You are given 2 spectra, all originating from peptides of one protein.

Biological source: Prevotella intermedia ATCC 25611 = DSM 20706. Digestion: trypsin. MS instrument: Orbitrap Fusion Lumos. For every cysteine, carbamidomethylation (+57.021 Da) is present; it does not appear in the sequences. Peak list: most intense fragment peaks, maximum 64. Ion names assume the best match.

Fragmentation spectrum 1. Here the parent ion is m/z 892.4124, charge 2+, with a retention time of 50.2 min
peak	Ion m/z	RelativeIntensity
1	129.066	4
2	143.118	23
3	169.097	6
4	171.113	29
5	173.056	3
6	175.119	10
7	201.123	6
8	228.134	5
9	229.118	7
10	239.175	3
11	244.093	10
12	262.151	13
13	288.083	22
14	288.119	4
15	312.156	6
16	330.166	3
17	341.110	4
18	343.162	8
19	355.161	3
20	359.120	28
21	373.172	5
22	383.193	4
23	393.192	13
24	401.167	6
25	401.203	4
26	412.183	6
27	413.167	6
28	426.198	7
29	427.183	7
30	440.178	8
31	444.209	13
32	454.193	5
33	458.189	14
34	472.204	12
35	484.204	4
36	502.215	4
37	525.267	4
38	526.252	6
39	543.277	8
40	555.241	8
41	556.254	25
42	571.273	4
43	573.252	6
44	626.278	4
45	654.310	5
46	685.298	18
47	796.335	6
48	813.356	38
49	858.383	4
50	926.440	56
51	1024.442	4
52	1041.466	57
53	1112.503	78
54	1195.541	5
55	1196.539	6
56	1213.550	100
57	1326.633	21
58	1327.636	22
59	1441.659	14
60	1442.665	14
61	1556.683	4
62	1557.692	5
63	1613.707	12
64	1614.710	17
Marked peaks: 175.119: y1, 262.151: y2, 393.192: y3, 556.254: y4, 685.298: y5, 813.356: y6, 926.440: y7, 1041.466: y8, 1112.503: y9, 1213.550: y10, 1326.633: y11, 1441.659: y12, 1556.683: y13, 1613.707: y14, 171.113: b2, 228.134: b3, 343.162: b4, 458.189: b5, 571.273: b6, 858.383: b9, 796.335: y6-NH3, 1024.442: y8-NH3, 1195.541: y10-H2O, 440.178: b5-H2O, 654.310: b7-H2O, 143.118: a2, 543.277: a6, 129.066: internal-AG, 173.056: internal-GD, 201.123: internal-DL-CO, 229.118: internal-DL, 244.093: internal-AGD, 288.083: internal-GDD, 288.119: internal-TAD, 312.156: internal-DLT-H2O, 330.166: internal-DLT, 359.120: internal-AGDD, 401.167: internal-GDDL, 401.203: internal-DLTA, 1196.539: y10-H2O 13C, 1327.636: y11 13C, 1442.665: y12 13C, 1557.692: y13 13C, 1614.710: y14 13C
Call: VAGDDLTADIQEYMSR
How sure: firm, 99%

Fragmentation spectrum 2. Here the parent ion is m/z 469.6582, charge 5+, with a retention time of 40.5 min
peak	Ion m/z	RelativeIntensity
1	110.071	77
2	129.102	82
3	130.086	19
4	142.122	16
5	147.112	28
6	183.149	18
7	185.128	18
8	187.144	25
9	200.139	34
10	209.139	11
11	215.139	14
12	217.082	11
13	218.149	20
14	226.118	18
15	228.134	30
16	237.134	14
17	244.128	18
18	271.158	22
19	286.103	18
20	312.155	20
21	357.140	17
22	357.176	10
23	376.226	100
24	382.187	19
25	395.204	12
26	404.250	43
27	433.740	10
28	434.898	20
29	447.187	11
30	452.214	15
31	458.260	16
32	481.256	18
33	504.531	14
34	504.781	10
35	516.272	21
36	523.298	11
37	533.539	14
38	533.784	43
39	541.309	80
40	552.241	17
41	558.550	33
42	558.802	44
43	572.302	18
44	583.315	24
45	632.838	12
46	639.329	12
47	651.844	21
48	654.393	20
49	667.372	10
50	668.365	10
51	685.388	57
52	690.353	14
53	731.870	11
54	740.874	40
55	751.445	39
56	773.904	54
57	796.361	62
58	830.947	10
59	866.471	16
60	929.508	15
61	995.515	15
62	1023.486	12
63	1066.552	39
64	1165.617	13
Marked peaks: 147.112: y1, 218.149: y2, 404.250: y4, 541.309: y5, 271.158: y5²⁺, 654.393: y6, 751.445: y7, 376.226: y7²⁺, 866.471: y8, 433.740: y8²⁺, 995.515: y9, 1066.552: y10, 533.784: y10²⁺, 1165.617: y11, 583.315: y11²⁺, 651.844: y12²⁺, 434.898: y12³⁺, 773.904: y14²⁺, 516.272: y14³⁺, 215.139: b2, 458.260: b4, 685.388: b6, 129.102: y1-H2O, 130.086: y1-NH3, 200.139: y2-H2O, 523.298: y5-H2O, 312.155: b3-H2O, 667.372: b6-H2O, 668.365: b6-NH3, 187.144: a2, 209.139: internal-HV-CO, 217.082: internal-TD, 228.134: internal-IN, 237.134: internal-HV, 244.128: internal-DK, 382.187: internal-PFH, 395.204: internal-HSVA, 481.256: internal-PFHV, 110.071: imm(H)
Call: LTDKINIPFHVAEDPLHSVAK
How sure: firm, 99%

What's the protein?
Cell shape-determining protein MreB (mreB, A0A0S3ULS5).

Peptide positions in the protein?
VAGDDLTADIQEYMSR (194-209), LTDKINIPFHVAEDPLHSVAK (315-335).

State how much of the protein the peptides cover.
In residues: 37 of 352, or 11%.